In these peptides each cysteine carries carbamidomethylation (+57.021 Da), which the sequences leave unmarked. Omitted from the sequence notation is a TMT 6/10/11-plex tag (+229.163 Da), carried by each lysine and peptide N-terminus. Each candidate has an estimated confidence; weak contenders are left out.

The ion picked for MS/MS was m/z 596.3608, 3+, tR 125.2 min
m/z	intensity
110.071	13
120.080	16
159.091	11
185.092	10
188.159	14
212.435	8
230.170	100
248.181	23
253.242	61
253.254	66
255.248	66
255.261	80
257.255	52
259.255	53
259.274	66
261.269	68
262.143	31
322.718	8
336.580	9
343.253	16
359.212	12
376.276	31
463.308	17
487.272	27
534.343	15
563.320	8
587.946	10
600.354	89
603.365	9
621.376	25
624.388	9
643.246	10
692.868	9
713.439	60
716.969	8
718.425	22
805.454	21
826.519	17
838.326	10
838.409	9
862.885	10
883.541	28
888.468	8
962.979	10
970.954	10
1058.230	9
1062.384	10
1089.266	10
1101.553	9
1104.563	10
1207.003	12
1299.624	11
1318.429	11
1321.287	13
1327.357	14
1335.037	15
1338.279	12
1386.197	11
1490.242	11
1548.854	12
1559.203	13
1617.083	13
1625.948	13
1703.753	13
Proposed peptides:
1. EAGLILGVSPSASK | high
Mods: only the fixed ones
Share of listed intensity explained: 32%
Backbone bonds with an ion: 12 of 13
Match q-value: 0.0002
Protein: DnaJ homolog subfamily C member 19 (MGAL_10B032102, A0A8B6EZH3)
Protein positions: 68-81
Taxon: Mytilus galloprovincialis
Explained peaks: 230.17 whole tag | 359.21 b1 | 376.28 y1 | 463.31 y2 | 487.27 b3 | 534.34 y3 | 600.35 b4 | 603.37 y4-H2O | 621.38 y4 | 713.44 b5 | 718.43 y5 | 805.45 y6 | 826.52 b6 | 883.54 b7

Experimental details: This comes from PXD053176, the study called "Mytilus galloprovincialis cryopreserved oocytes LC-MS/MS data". Organism of origin: Mytilus galloprovincialis. Sample conditions: material: oocytes; multiplexed conditions: seawater control, DMSO 1.5 M, ethylene glycol 1.5 M, each cryoprotectant with flash freezing or monitored slow freezing; fraction: 6. Protein digestion was performed with trypsin. The instrument used was LTQ Orbitrap Elite.